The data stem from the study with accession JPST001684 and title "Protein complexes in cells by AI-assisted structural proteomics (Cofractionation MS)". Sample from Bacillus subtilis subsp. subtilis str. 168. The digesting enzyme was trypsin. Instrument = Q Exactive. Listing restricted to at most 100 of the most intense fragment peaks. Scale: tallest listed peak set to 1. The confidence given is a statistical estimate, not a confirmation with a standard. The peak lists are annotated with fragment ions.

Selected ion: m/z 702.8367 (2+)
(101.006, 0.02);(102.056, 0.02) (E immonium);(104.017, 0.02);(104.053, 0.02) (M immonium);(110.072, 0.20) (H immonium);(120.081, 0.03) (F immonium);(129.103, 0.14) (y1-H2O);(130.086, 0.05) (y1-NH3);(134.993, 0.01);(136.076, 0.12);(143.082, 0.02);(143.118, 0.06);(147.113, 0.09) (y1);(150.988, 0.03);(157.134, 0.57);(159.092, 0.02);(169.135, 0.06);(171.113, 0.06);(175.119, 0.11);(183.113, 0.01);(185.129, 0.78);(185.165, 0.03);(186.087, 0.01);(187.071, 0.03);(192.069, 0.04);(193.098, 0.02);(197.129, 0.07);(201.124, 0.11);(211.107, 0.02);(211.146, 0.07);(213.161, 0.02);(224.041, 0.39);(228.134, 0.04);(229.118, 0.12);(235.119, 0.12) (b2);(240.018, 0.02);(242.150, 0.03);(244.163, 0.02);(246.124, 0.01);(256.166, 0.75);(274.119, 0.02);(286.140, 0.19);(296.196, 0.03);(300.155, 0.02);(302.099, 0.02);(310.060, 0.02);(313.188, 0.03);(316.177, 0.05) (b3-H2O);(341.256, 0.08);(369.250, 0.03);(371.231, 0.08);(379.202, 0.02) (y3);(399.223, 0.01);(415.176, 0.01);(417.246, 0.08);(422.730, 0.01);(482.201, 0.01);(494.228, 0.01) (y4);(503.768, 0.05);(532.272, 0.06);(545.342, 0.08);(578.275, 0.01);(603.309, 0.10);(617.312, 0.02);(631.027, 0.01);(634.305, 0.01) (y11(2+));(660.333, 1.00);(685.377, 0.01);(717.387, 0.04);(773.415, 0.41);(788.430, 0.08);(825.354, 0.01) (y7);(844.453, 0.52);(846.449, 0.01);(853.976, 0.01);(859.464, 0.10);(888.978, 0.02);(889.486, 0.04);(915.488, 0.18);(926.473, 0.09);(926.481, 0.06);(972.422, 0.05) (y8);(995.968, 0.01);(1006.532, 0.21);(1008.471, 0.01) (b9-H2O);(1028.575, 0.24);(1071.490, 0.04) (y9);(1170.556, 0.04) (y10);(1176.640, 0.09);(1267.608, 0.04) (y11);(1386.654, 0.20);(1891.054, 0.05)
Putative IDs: {"HPVVFMAEDTMK": "90%"}
Mods: none
Molecular formula: C62H97N15O18S2
Calculated mass: 1403.6577 Da
Error: +0.8 ppm
Share of listed intensity explained: 11%
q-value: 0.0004
Protein match: Putative phosphatase YkrA (ykrA, Q45494)
Location: 99-110
Measured neutral mass: 1403.659 Da